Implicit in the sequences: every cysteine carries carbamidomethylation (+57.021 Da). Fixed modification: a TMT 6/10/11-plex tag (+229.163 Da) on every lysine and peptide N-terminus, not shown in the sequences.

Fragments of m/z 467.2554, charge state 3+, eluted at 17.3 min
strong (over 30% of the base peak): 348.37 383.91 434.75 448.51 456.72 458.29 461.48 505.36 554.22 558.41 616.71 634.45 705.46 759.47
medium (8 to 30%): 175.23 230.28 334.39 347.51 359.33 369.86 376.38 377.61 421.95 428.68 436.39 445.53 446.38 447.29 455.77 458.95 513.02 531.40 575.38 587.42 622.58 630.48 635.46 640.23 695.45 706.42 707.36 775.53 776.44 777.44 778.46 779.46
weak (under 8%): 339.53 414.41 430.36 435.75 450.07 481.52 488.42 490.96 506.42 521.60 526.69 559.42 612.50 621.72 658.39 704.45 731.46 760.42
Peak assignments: 376.38 = y1 +K | 505.36 = y2 +E | 634.45 = y3 +E | 705.46 = y4 +A | 421.95 = y5²⁺ +H | 521.60 = y7²⁺ +AQ | 359.33 = b1 +E | 430.36 = b2 +A | 558.41 = b3 +Q | 695.45 = b4 +H | 348.37 = b4²⁺ | 383.91 = b5²⁺ +A | 448.51 = b6²⁺ +E | 513.02 = b7²⁺ +E | 488.42 = y2-NH3 | 461.48 = precursor-H2O³⁺ | 506.42 = y2+i | 559.42 = b3+i | 635.46 = y3+i | 706.42 = y4+i
Rank 1: EAQHAEEK
Estimated confidence: 99%
Chemical formula: C54[13C]8H100N14[15N]2O20; Monoisotopic mass: 1398.7509 Da; Protein: Protein bicaudal D homolog 2 (BICD2, Q8TD16); Residues: 464-471; Taxon: Homo sapiens; Order not fixed by the main ion series: none

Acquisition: The analysed material came from Homo sapiens. The proteins underwent trypsin digestion. MS2 spectra: CID, acquired on Orbitrap Fusion Lumos. Low-resolution MS/MS; allow 0.5 m/z on fragment masses.